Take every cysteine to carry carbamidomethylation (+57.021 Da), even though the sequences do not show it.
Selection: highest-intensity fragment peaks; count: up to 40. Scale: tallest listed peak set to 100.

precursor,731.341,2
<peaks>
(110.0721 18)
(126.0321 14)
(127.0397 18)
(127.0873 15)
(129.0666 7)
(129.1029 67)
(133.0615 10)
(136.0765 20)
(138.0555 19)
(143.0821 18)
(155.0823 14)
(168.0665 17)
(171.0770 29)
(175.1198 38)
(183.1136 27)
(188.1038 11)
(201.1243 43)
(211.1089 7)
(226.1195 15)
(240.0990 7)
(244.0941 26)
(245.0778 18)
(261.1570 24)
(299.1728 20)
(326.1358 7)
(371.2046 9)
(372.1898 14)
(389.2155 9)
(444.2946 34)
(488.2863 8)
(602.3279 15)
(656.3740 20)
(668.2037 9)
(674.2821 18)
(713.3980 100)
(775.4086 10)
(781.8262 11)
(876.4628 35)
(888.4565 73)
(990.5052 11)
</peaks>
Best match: DQNNNYGPDAVVR (0.99)
Modifications: none | Elemental formula: C60H92N20O23 | Theoretical neutral mass: 1460.6644 Da | Cleavages seen: 7 of 12 | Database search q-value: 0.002 | Protein: Uncharacterized protein (A0A913X787) | Protein positions: 2174-2186 | Organism: Exaiptasia diaphana | Precursor neutral mass: 1460.667 Da
Identified fragments:
<peaks>
(110.0721 18) ?
(126.0321 14) ?
(127.0397 18) ?
(127.0873 15) ?
(129.0666 7) ?
(129.1029 67) ?
(133.0615 10) ?
(136.0765 20) imm. Y
(138.0555 19) ?
(143.0821 18) ?
(155.0823 14) ?
(168.0665 17) ?
(171.0770 29) ?
(175.1198 38) y1
(183.1136 27) ?
(188.1038 11) ?
(201.1243 43) ?
(211.1089 7) ?
(226.1195 15) ?
(240.0990 7) ?
(244.0941 26) b2
(245.0778 18) ?
(261.1570 24) ?
(299.1728 20) ?
(326.1358 7) ?
(371.2046 9) ?
(372.1898 14) ?
(389.2155 9) ?
(444.2946 34) y4
(488.2863 8) ?
(602.3279 15) ?
(656.3740 20) y6
(668.2037 9) ?
(674.2821 18) ?
(713.3980 100) y7
(775.4086 10) ?
(781.8262 11) ?
(876.4628 35) y8
(888.4565 73) ?
(990.5052 11) y9
</peaks>

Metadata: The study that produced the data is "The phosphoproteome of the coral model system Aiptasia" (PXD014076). Organism: Exaiptasia diaphana. Recorded for this sample: material: whole anemones; extract: TiO2 phosphopeptide enrichment after high pH fractionation. The proteins were cleaved with trypsin. Fragment m/z values are singly charged equivalents where a charge could be assigned, and as recorded otherwise.